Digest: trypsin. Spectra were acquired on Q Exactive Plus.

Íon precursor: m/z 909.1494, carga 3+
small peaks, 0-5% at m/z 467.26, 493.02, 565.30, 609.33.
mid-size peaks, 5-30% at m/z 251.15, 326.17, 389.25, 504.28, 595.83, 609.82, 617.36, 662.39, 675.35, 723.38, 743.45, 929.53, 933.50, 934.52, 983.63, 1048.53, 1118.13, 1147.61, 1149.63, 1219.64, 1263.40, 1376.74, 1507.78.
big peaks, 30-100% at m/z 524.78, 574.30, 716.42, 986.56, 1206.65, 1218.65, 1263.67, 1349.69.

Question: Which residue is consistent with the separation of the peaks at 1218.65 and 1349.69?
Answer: The gap is 131.04, which matches methionine (M), residue mass 131.04.

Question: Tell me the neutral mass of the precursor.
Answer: 2724.426 Da; that is (m/z − 1.00728) times 3.

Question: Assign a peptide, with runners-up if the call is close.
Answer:
#1 IHATSVNPLDVAMIGGYGNVVLDTLR (0.99)

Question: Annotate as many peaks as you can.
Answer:
389.25 → y3
504.28 → y4
617.36 → y5
716.42 → y6
929.53 → y8
986.56 → y9
1149.63 → y10
1206.65 → y11
1263.67 → y12
1376.74 → y13
1507.78 → y14
251.15 → b2
609.33 → b6
723.38 → b7
933.50 → b9
467.26 → b9^2
1048.53 → b10
524.78 → b10^2
1147.61 → b11
574.30 → b11^2
1218.65 → b12
609.82 → b12^2
1349.69 → b13
675.35 → b13^2
1219.64 → b24^2
565.30 → b11-H2O^2
326.17 → internal PLD

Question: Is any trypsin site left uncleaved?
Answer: There are none.

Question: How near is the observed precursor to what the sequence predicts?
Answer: By calculation the m/z is 909.1496, which means an error of -0.2 ppm.